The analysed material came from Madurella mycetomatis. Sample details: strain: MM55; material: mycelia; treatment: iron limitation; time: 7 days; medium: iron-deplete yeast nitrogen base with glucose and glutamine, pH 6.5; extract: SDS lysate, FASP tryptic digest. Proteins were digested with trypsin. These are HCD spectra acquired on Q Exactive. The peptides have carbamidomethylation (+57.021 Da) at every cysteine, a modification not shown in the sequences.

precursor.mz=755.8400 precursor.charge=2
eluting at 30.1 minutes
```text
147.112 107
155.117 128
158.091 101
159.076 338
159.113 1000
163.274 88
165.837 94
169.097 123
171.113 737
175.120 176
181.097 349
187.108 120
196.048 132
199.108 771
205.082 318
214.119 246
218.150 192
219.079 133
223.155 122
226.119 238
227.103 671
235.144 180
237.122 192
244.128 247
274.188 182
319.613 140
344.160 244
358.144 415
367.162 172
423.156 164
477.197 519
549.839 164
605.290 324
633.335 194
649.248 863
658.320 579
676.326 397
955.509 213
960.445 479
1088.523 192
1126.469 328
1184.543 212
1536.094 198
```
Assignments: 159.113 (a2); 169.097 (b2-H2O); 187.108 (b2); 205.082 (y2); 358.144 (PEM internal); 423.156 (y4); 477.197 (PTYD internal); 605.290 (PTYDK internal); 649.248 (y6); 676.326 (PTYDKA internal); 1088.523 (b10); 1126.469 (y10)
Best candidate: SVPTYDKAPEMSAD (favoured)
Neutral mass: 1509.665 Da